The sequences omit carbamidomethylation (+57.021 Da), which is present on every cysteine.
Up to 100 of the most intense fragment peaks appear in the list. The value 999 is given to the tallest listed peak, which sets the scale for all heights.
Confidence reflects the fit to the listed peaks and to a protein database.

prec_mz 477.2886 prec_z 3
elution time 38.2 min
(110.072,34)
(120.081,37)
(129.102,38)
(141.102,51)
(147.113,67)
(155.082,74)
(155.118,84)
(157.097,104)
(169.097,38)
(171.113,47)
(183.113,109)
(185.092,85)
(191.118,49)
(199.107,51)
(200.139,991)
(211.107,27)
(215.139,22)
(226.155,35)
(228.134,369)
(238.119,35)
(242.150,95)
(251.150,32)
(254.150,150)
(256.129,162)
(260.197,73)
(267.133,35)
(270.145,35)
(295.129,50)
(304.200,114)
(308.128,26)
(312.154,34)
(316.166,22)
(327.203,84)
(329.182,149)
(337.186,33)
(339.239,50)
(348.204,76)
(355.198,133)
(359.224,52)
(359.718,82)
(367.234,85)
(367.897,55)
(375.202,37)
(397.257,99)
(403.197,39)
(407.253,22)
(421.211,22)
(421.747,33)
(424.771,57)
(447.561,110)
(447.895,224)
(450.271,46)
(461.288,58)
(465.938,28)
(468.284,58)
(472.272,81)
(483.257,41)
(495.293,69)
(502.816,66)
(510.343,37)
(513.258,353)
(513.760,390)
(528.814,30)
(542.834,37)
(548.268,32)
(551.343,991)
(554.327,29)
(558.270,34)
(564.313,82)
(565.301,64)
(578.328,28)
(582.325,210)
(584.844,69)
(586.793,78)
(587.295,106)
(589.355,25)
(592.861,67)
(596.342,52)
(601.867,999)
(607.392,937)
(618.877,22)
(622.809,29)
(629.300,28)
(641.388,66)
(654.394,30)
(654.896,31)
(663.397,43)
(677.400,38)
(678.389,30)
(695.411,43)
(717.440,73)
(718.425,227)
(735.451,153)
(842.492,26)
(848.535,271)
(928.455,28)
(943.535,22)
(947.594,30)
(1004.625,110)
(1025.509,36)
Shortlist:
- NITPGVIQPLHIK [high]
Calculated monoisotopic mass: 1428.8453 Da
Precursor neutral mass: 1428.844 Da
Order not fixed by the main ion series: N1-I2
Peak annotations: H immonium = 110.07; y1-18 = 129.10; y1 = 147.11; int(PG) = 155.08; int(GV) = 157.10; int(TP-28) = 171.11; int(TP) = 199.11; a2 = 200.14; b2-17 = 211.11; int(IT) = 215.14; b2 = 228.13; int(TPG-18) = 238.12; int(IQ) = 242.15; int(LH) = 251.15; int(PGV) = 254.15; int(TPG) = 256.13; y2 = 260.20; y5(2+) = 304.20; b3-17 = 312.15; b3 = 329.18; int(PLH) = 348.20; int(TPGV) = 355.20; y6-17(2+) = 359.72; int(PGVI) = 367.23; y10(3+) = 367.90; y3 = 397.26; y7(2+) = 424.77; int(PLHI) = 461.29; b5 = 483.26; int(PGVIQ) = 495.29; y9(2+) = 502.82; y4 = 510.34; y10-17(2+) = 542.83; y10(2+) = 551.34; a6 = 554.33; b6-18 = 564.31; b6-17 = 565.30; b6 = 582.33; y11-18(2+) = 592.86; y11(2+) = 601.87; y5 = 607.39; b7-18 = 677.40; b7-17 = 678.39; b7 = 695.41; y6-17 = 718.43; y6 = 735.45; y7 = 848.54; y9 = 1004.63

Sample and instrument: Sample conditions: run type: standard. How were the ions fragmented? By HCD. No biological sample was used; the peptides were synthesised.